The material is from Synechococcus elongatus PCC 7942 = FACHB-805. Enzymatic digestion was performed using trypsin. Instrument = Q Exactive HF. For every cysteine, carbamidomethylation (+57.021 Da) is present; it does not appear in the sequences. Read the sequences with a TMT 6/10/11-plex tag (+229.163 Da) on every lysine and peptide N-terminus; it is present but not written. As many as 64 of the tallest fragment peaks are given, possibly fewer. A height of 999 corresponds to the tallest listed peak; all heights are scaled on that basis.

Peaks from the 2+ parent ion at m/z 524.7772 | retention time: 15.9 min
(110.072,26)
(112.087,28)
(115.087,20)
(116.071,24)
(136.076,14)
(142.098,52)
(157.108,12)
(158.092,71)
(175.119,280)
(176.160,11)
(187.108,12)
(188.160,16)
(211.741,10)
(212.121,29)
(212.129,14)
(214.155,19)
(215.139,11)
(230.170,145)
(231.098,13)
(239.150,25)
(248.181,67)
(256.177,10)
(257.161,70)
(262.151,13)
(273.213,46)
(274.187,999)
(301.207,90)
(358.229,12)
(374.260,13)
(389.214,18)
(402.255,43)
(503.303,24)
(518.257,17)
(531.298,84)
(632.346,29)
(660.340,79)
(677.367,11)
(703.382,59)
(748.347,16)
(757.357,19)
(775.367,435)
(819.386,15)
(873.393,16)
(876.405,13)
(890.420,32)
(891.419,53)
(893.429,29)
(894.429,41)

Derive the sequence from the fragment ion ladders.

For precursor m/z 524.7772 and charge 2+: neutral mass 1047.540 Da.

Beginning at water plus a proton (19.018), read the y ions from the C-terminus:
y1 175.119: +156.101 = R
y2 274.187: +99.068 = V
y3 389.214: +115.027 = D
y4 518.257: +129.043 = E
y6 748.347: +230.090 = a gap that may be E + T, or M + V (this step gives no order)
Difference between MH+ and the last y ion: 300.20 = A with the terminal +229.16

Beginning at a proton (1.007), read the b ions from the N-terminus:
b1 301.207: +300.200 = A with the terminal +229.16
b2 402.255: +101.048 = T
b3 531.298: +129.043 = E
b4 660.340: +129.042 = E
b5 775.367: +115.027 = D
Beyond the last b ion, up to the whole peptide (MH+, less water): 255.17 = a gap that may be R + V (this step gives no order)

Sequence matched: ATEEDVR (theoretical mass 1047.540 Da).

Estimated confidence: firm, 99%
What each peak is:
274.187	y2
775.367	b5
175.119	y1
230.170	cleaved tag
301.207	b1
531.298	b3
660.340	b4
158.092	y1-NH3
257.161	y2-NH3
273.213	a1
402.255	b2
632.346	a4
112.087	R-NH3 immonium
503.303	a3
757.357	b5-H2O
389.214	y3
518.257	y4
748.347	y6
374.260	a2
231.098	int(TE)
157.108	y1-H2O
256.177	y2-H2O